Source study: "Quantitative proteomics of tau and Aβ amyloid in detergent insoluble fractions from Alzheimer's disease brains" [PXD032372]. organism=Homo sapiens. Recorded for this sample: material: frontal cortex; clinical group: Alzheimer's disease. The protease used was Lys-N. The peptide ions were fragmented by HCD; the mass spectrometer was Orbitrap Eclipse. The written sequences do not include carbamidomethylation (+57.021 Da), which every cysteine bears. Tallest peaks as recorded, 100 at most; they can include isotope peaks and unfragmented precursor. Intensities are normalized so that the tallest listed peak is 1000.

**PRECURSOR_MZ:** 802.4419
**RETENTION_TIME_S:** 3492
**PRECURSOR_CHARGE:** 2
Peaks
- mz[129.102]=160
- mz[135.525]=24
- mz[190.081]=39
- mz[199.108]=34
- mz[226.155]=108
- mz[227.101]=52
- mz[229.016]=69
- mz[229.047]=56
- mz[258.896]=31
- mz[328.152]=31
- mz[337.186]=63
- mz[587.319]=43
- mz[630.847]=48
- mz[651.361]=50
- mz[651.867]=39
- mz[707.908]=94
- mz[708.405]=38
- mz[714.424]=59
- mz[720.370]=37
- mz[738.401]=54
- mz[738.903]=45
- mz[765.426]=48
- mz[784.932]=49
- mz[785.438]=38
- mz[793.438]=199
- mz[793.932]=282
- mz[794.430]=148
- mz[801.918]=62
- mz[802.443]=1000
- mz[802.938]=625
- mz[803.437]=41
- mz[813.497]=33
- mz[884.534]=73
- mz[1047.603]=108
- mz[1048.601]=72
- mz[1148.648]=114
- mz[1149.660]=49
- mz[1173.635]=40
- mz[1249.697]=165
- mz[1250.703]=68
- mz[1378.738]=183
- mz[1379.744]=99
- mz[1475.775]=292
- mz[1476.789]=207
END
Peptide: KPETTYAVRLAALNG, 99%
PTMs: none | Elemental formula: C71H118N20O22 | Calculated monoisotopic mass: 1602.8730 Da | Precursor mass error: -2.3 ppm | Matched intensity: 87%
Peak assignments:
mz,ion
190.08,y2
714.42,y7
813.50,y8
884.53,y9
1047.60,y10
1148.65,y11
1249.70,y12
1378.74,y13
1475.78,y14
738.40,y14++
226.16,b2
720.37,b6
651.36,b12++
707.91,b13++
337.19,b3-H2O
793.44,p-H2O++
793.93,p-NH3++
802.44,p++
199.11,internal-PE-CO
227.10,internal-PE
328.15,internal-PET
651.87,b12++ iso1
708.41,b13++ iso1
738.90,y14++ iso1
794.43,p-NH3++ iso1
802.94,p++ iso1
803.44,p++ iso2
1048.60,y10 iso1
1149.66,y11 iso1
1250.70,y12 iso1
1379.74,y13 iso1
1476.79,y14 iso1